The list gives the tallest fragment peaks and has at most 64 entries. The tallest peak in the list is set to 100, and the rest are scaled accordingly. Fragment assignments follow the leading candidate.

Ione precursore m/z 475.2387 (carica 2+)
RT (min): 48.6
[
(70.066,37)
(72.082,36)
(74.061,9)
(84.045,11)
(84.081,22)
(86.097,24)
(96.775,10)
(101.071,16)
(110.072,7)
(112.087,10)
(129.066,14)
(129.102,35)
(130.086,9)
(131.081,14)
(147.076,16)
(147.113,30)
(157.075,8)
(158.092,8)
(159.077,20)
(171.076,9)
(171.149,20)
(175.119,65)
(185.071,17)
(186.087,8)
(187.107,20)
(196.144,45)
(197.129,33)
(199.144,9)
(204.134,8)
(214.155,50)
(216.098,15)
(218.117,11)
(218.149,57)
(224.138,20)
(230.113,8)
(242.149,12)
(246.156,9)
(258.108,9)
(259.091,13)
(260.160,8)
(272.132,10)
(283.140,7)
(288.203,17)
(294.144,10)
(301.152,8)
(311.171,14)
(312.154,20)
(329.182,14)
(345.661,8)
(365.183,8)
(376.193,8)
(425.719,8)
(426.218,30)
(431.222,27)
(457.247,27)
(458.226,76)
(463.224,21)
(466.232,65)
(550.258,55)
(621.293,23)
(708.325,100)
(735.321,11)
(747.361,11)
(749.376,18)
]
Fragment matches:
- y1, 175.119
- y3, 376.193
- y4, 463.224
- y5, 550.258
- y6, 621.293
- y7, 708.325
- b2, 242.149
- b3, 329.182
- y1-NH3, 158.092
- y2-NH3, 272.132
- y7-H2O++, 345.661
- b2-H2O, 224.138
- b3-H2O, 311.171
- b3-NH3, 312.154
- a1, 101.071
- a2, 214.155
- precursor-H2O++, 466.232
- Q-NH3 immonium, 84.045
- L/I immonium, 86.097
- R-NH3 immonium, 112.087
Leading candidate: QISASSSNR [95%]; QLSASSSNR [5%]
Mods: none
Elemental formula: C36H64N14O16
Calculated mass: 948.4625 Da
Precursor error: +0.4 ppm
Matched intensity: 40%

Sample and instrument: Sample details: organism: Synechococcus; treatment: cyanophage infection. Enzyme used for proteolysis: trypsin. Instrument: Q Exactive; fragmentation: HCD.